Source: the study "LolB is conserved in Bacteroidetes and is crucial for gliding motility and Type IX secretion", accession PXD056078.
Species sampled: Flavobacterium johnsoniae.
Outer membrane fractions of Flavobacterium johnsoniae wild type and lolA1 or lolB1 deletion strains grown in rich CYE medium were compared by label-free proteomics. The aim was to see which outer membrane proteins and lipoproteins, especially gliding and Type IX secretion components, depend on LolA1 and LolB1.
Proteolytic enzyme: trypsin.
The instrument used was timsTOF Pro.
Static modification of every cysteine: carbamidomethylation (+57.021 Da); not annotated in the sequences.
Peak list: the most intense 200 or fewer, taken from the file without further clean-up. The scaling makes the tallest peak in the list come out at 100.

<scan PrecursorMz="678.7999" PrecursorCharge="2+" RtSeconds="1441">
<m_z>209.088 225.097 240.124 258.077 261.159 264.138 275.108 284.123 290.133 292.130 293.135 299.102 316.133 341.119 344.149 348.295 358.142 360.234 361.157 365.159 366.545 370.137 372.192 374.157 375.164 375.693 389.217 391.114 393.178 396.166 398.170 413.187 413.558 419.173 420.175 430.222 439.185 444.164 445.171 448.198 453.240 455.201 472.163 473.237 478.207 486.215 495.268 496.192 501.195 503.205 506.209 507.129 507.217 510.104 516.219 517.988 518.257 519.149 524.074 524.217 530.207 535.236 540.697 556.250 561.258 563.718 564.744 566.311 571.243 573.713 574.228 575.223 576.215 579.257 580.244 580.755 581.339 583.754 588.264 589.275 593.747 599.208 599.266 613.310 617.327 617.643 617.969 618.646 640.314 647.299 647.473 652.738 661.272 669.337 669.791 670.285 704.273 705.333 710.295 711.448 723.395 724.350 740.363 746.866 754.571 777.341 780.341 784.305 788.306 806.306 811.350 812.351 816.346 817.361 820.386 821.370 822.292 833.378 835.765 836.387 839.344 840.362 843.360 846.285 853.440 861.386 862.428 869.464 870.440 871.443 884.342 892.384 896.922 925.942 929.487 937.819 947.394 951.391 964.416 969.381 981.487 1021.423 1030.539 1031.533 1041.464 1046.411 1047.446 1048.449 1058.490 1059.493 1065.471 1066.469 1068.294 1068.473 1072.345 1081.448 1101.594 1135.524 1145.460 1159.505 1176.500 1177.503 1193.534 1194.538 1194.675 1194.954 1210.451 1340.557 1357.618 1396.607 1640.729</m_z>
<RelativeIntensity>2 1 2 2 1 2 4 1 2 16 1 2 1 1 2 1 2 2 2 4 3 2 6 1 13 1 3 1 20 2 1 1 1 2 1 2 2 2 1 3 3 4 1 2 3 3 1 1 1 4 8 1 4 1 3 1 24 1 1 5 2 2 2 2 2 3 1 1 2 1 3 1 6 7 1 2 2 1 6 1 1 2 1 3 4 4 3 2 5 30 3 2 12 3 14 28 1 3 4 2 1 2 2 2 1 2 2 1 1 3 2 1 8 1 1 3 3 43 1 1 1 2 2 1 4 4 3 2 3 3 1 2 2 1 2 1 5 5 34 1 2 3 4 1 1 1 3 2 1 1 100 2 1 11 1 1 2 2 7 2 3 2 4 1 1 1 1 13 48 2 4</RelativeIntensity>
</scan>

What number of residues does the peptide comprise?
10 amino acid residues.

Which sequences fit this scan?
YQTMWEEQNK
Confidence in the match: near certain, 99%
Close rivals: none

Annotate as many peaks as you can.
261.16 y2 | 264.14 a2 | 275.11 b2-NH3 | 292.13 b2 | 293.14 b2 M+1 | 361.16 int. QTM | 372.19 y3-NH3 | 375.16 b3-H2O | 389.22 y3 | 393.18 b3 | 419.17 int. TMW | 420.18 int. TMW M+1 | 445.17 int. WEE | 501.20 int. EEQN | 506.21 b4-H2O | 507.22 b4-H2O M+1 | 518.26 y4 | 524.22 b4 | 576.22 int. MWEE | 588.26 y9-H2O++ | 647.30 y5 | 669.79 parent-H2O++ | 670.29 parent-NH3++ | 710.30 b5 | 811.35 a6 | 812.35 a6 M+1 | 816.35 y6-NH3 | 833.38 y6 | 839.34 b6 | 947.39 y7-NH3 | 964.42 y7 | 1047.45 y8-H2O | 1048.45 y8-H2O M+1 | 1065.47 y8 | 1066.47 y8 M+1 | 1176.50 y9-NH3 | 1177.50 y9-NH3 M+1 | 1193.53 y9 | 1194.54 y9 M+1

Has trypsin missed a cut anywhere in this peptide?
No site was missed.

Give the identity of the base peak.
m/z 1065.471 is y8: the last 8 residues (TMWEEQNK), charge 1+.